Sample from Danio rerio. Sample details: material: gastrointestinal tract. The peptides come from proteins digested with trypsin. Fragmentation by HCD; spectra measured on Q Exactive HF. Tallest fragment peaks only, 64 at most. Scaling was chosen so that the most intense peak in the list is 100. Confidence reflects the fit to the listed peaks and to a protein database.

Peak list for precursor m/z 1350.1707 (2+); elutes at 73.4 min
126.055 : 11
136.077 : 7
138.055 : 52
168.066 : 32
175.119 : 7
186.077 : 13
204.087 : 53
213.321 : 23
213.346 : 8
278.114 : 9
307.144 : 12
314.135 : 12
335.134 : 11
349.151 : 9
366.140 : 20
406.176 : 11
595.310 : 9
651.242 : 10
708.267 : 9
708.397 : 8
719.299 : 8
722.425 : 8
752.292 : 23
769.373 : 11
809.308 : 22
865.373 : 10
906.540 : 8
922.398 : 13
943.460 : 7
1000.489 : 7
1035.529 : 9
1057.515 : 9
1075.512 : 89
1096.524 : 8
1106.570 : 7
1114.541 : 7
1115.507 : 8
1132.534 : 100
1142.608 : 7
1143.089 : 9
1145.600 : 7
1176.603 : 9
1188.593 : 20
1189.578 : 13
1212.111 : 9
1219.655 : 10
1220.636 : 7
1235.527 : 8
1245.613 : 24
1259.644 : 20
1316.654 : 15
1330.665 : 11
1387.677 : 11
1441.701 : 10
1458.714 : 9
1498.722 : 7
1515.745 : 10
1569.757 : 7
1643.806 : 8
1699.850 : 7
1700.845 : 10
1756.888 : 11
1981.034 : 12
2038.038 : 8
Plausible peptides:
1. YNAPD[Carbamidomethyl]TPALLQQAALPLLTNDDC[Carbamidomethyl]K: 45%
2. [Carbamidomethyl]-YNAPDTPALLQQAALPLLTNDDC[Carbamidomethyl]K: 10%
3. YNAPDTPALLQQAALPLLTNDD[Carbamidomethyl]C[Carbamidomethyl]K: 10%
4. YNAPDTPALLQQAALPLLTND[Carbamidomethyl]DC[Carbamidomethyl]K: 5%
Peak identities, taking the likeliest candidate: 307.144 y2, 651.242 y5, 752.292 y6, 865.373 y7, 1075.512 y9, 1188.593 y10, 1259.644 y11, 1330.665 y12, 1458.714 y13, 1699.850 y15, 1981.034 y18, 278.114 b2, 349.151 b3, 719.299 b6, 1000.489 b9, 1441.701 y13-NH3, 1569.757 y14-NH3, 1096.524 b10-NH3, 136.077 imm. Y, 1700.845 y15 iso1